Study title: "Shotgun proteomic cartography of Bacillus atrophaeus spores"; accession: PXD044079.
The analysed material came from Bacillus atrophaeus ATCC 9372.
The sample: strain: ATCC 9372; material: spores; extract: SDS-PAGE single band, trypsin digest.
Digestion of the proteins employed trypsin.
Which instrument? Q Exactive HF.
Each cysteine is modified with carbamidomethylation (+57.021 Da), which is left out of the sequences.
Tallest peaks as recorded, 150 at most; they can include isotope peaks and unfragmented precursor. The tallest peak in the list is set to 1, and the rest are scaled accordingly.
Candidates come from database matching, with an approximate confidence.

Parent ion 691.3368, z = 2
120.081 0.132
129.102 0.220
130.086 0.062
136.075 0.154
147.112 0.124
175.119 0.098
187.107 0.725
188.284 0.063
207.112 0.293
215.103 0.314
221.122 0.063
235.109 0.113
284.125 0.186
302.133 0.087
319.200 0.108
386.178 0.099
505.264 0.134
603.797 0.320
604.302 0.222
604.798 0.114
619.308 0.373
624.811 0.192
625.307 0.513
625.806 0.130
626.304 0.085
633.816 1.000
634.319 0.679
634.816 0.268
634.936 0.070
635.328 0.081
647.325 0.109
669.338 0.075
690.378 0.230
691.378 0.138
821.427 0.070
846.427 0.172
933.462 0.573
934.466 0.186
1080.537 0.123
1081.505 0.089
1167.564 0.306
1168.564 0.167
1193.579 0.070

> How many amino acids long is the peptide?
Residues: 13.

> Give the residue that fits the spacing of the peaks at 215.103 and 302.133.
The interval measures 87.030 and matches serine (S), residue mass 87.032.

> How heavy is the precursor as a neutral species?
By the relation M = (m/z − 1.00728) × 2, M is 1380.659 Da.

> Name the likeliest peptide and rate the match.
DVSFSNLNGETAK
Reliability: 99%
Also possible: none found

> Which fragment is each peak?
y1	147.112
y3	319.200
y5	505.264
y6	619.308
y8	846.427
y9	933.462
y10	1080.537
y11	1167.564
y12++	633.816
b2	215.103
b3	302.133
y1-H2O	129.102
y1-NH3	130.086
y12-H2O++	624.811
y12-NH3++	625.307
b3-H2O	284.125
a2	187.107
internal-SF-CO	207.112
internal-SF	235.109
imm(F)	120.081
y12-NH3++ 13C	625.806
y12-NH3++ 13C2	626.304
y12++ 13C	634.319
y12++ 13C2	634.816
y9 13C	934.466
y11 13C	1168.564

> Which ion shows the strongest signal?
The annotation at m/z 633.816 is y12++, which stands for the last 12 residues (VSFSNLNGETAK), charge 2+.

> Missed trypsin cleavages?
No, none.